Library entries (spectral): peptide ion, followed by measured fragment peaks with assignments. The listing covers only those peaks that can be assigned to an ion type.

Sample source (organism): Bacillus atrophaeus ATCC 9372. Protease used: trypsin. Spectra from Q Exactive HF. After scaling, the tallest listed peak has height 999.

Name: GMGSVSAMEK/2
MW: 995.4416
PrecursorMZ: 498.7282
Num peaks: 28
72.081 142 immonium V
84.045 139 immonium E-H2O
84.081 115 immonium K-NH3
102.055 40 immonium E
104.053 175 immonium M
129.102 225 y1-H2O
130.086 37 y1-NH3
145.061 43 int. GS
147.113 104 y1
161.074 999 a2
187.107 46 int. SV
189.069 501 b2
246.090 92 b3
258.144 126 y2-H2O
261.090 38 int. ME
276.153 123 y2
315.111 30 b4-H2O
333.122 39 b4
395.691 37 y8-H2O++
407.195 176 y3
419.156 35 int. SAME
478.232 135 y4
565.263 476 y5
664.332 172 y6
751.363 121 y7
790.377 86 y8-H2O
791.367 24 y8-NH3
808.385 864 y8
Probability: 0.99

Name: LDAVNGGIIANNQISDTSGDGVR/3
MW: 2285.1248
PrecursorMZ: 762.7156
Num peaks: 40
175.118 78 y1
186.086 23 int. AN
201.123 46 a2
229.092 67 int. NN
229.118 152 b2
243.107 64 int. NQ
300.156 225 b3
314.179 25 y3-NH3
331.207 241 y3
342.175 45 int. AVNG
356.193 27 int. NQI
357.151 27 int. NNQ
371.228 69 a4
399.223 46 b4
413.213 29 int. IANN
428.187 38 int. ANNQ
503.257 102 y5
513.266 24 b5
553.263 27 b6-NH3
590.287 137 y6
610.279 61 b7-NH3
627.307 37 b7
691.336 254 y7
712.396 24 a8
722.378 23 b8-H2O
723.367 83 b8-NH3
740.393 108 b8
788.349 29 y8-H2O
806.363 167 y8
836.444 47 b9-NH3
853.478 58 b9
876.375 30 y9-NH3
893.394 999 y9
907.478 26 b10-NH3
988.459 32 y10-H2O
1006.475 327 y10
1038.551 32 b11
1117.499 42 y11-NH3
1134.529 52 y11
1248.573 29 y12
Probability: 0.99

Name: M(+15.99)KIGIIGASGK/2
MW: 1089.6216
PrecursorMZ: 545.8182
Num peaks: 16
84.081 403 immonium K-NH3
86.097 289 immonium L/I
129.102 999 y1-H2O
130.087 102 y1-NH3
147.112 185 y1
204.133 100 y2
212.138 345 b2-CH4SO
276.137 372 b2
291.165 185 y3
325.223 134 b3-CH4SO
389.219 210 b3
419.224 148 y5
532.307 188 y6
645.396 91 y7
702.417 675 y8
815.489 560 y9
Probability: 0.99

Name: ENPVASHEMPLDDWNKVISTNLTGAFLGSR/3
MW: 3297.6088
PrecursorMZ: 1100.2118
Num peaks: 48
226.082 57 b2-H2O
243.145 84 int. NK
244.092 161 b2
268.166 64 int. PVA
319.171 101 y3
341.144 66 b3
412.218 89 a4
422.203 65 b4-H2O
432.255 50 y4
440.212 90 b4
441.199 56 int. PLDD
511.251 72 b5
579.323 75 y5
707.381 213 y7
717.326 54 b7-H2O
735.340 72 b7
782.446 88 y15++
808.429 300 y8
846.379 82 b8-H2O
864.381 194 b8
921.515 160 y9
932.512 68 y17++
972.950 125 b17-H2O++
977.415 110 b9-H2O
981.953 212 b17++
990.017 87 y18++
995.422 404 b9
1019.180 138 y28+++
1035.555 255 y10
1038.493 114 b18++
1094.202 114 prec-H2O+++
1094.528 308 prec-NH3+++
1136.604 277 y11
1152.609 166 y21++
1218.126 125 y22++
1223.635 997 y12
1282.642 94 y23++
1320.587 120 b12
1336.720 999 y13
1351.179 76 y24++
1351.669 146 y24++ M+1
1394.701 169 y25++
1417.591 73 b13-H2O
1563.871 58 y15
1621.692 101 b14
1677.929 58 y16
1718.696 50 b15-NH3
1735.749 126 b15
Probability: 0.99